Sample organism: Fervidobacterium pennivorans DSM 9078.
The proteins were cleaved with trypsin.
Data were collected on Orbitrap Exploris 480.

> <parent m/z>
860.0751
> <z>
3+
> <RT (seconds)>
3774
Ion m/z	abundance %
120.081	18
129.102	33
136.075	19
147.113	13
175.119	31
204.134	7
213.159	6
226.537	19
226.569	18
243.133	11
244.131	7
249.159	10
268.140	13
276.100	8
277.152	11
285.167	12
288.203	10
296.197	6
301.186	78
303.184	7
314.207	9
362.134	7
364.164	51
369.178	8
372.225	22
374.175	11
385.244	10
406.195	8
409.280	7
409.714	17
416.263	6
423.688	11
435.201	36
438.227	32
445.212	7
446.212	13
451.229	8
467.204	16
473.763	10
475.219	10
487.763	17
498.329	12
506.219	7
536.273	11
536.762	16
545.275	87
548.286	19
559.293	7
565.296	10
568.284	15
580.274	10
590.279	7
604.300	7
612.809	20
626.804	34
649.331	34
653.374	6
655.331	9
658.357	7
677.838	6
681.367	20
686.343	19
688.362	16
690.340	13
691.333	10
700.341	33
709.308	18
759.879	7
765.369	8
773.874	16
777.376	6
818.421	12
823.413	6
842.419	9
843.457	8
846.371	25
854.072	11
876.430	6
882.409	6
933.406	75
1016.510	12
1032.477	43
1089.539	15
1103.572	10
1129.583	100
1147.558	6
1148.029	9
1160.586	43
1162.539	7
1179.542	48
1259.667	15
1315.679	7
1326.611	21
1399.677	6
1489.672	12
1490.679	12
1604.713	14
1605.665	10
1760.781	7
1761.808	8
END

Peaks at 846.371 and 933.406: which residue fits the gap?
Observed difference: 87.035. Matching residue: serine (S). Residue mass: 87.032.

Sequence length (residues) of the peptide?
21 residues.

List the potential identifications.
QRPGEIHGVDYFFVSHEEFER, firm, 99%

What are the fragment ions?
120.081 = Imm-F, 136.075 = Imm-Y, 175.119 = y1+, 243.133 = int EI, 268.140 = b2-NH3+, 285.167 = b2+, 409.714 = b7++, 423.688 = y6++, 438.227 = b8++, 451.229 = y3+, 467.204 = y7++, 487.763 = b9++, 536.273 = b10-H2O++, 536.762 = b10-NH3++, 545.275 = b10++, 568.284 = b5+, 580.274 = y4+, 590.279 = y9++, 626.804 = b11++, 653.374 = a6+, 681.367 = b6+, 691.333 = b12-H2O++, 700.341 = b12++, 709.308 = y5+, 765.369 = b13-NH3++, 773.874 = b13++, 818.421 = b7+, 823.413 = b14++, 846.371 = y6+, 854.072 = p-H2O+++, 933.406 = y7+, 1032.477 = y8+, 1089.539 = b10+, 1179.542 = y9+, 1326.611 = y10+, 1399.677 = b12+, 1489.672 = y11+, 1490.679 = y11+ M+1, 1604.713 = y12+, 1760.781 = y14+
Further peaks fit a co-eluting peptide: IYESVPVGVGETSDLR (2+), giving 277.152 = b2+, 288.203 = y2+, 406.195 = b3+, 777.376 = y7+, 1129.583 = y11+, 1315.679 = y13+